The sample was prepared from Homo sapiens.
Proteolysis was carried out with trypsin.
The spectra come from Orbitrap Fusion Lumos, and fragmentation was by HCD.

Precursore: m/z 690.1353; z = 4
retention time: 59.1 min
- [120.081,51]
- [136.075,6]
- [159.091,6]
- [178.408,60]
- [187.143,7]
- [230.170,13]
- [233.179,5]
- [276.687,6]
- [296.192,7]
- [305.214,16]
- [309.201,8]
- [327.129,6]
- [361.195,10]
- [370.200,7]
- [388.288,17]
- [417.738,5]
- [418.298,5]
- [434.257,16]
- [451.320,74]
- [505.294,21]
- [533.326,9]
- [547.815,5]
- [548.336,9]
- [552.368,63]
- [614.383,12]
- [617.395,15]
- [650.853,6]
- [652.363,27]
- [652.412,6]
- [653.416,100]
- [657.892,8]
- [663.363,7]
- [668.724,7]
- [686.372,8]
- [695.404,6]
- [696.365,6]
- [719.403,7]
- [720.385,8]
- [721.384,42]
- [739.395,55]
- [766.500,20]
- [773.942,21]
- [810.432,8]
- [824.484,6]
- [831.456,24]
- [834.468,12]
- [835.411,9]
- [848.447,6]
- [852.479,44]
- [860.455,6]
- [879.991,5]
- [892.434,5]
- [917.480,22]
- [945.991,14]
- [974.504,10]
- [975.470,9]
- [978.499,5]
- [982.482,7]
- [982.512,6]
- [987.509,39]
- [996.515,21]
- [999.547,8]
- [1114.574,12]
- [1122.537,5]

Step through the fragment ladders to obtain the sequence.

The precursor has m/z 690.1353 and charge 4+, which gives a neutral mass of 2756.512 Da.

Reading the y ions from the C-terminus, with water plus a proton (19.018) as the start:
y1 451.320: +432.302 = K(+304.21)
y2 552.368: +101.048 = T
y3 653.416: +101.048 = T
y4 766.500: +113.084 = L/I
From the last y ion to the whole peptide (MH+): 1991.02 = residues not identified by this step

b series (read from the N-terminus; start 1.007, a proton):
b1 434.257: +433.250 = E with the terminal +304.21
b2 505.294: +71.037 = A
b3 652.363: +147.069 = F
b4 739.395: +87.032 = S
b5 852.479: +113.084 = L/I
b6 999.547: +147.068 = F
b7 1114.574: +115.027 = D

The complement of y 766.500 lies 877.45 from b 1114.574: residues not identified by this step

So far the sequence reads (tmtpro)-EAFSLFD{877.45}LTTK(tmtpro), with masses in place of the unread parts. Read L as L or I.

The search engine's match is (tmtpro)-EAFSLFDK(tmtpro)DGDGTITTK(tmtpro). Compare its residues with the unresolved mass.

K(tmtpro)DGDGT weighs 877.447, for the gap of 877.45.
The peptide's calculated mass is 2756.505 Da.

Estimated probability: 99%
Peak identities:
- 120.08: imm F
- 276.69: y2^2
- 305.21: whole tag
- 434.26: b1
- 451.32: y1
- 505.29: b2
- 548.34: int. DK(tmtpro)
- 552.37: y2
- 652.36: b3
- 653.42: y3
- 663.36: int. DK(tmtpro)D
- 695.40: int. FDK(tmtpro)
- 720.39: int. DK(tmtpro)DG
- 721.38: b4-H2O
- 739.40: b4
- 766.50: y4
- 773.94: b8^2
- 810.43: int. FDK(tmtpro)D
- 824.48: a5
- 831.46: b9^2
- 834.47: b5-H2O
- 852.48: b5
- 879.99: y11^2
- 917.48: b11^2
- 945.99: b12^2
- 987.51: b13-H2O^2
- 996.52: b13^2
- 999.55: b6
- 1114.57: b7